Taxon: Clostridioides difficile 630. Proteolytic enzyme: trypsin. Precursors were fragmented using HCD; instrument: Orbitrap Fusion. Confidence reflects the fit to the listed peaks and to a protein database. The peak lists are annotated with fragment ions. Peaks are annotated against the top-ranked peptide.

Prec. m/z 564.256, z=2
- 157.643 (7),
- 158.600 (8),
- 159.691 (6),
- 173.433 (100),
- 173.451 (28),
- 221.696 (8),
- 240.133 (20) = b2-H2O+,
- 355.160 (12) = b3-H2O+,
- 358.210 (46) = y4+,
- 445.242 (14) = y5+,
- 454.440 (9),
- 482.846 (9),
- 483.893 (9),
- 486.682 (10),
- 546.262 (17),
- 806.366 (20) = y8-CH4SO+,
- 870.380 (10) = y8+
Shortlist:
* EKDM(ox)YSPGGK [90%]
Modifications: oxidation on M4
Theoretical neutral mass: 1126.4965 Da
Bonds covered: 3 of 9
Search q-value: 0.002
Taxon: Clostridioides difficile
Order not shown by the fragments: E1-K2, D3-Y5, P7-K10